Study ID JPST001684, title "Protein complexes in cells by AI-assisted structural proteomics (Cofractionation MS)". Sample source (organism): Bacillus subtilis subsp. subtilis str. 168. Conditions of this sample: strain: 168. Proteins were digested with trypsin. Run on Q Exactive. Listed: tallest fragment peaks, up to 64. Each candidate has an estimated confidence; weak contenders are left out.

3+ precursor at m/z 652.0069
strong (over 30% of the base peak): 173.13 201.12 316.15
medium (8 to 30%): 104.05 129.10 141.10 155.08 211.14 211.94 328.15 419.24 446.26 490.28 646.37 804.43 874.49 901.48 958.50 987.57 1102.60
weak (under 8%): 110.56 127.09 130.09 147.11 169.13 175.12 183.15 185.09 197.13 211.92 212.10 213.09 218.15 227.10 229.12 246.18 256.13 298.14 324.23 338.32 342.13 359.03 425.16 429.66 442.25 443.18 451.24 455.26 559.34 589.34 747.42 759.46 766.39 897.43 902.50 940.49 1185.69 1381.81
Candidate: DPETPIIMVGPGTGVAPFR
Est. probability: 0.99
Competing matches: nothing close
Molecular formula: C88H140N22O26S
Precursor error: -2.1 ppm
Share of listed intensity explained: 31%
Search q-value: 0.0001
Observed mass: 1952.999 Da
Peak identities: 175.12 -> y(1), 419.24 -> y(3), 490.28 -> y(4), 589.34 -> y(5), 646.37 -> y(6), 747.42 -> y(7), 804.43 -> y(8), 901.48 -> y(9), 451.24 -> y(9)++, 958.50 -> y(10), 213.09 -> b(2), 342.13 -> b(3), 443.18 -> b(4), 766.39 -> b(7), 897.43 -> b(8), 442.25 -> y(9)-H2O++, 940.49 -> y(10)-H2O, 425.16 -> b(4)-H2O, 185.09 -> a(2), 256.13 -> internal PGT, 324.23 -> internal PII, 328.15 -> internal PET, 104.05 -> imm M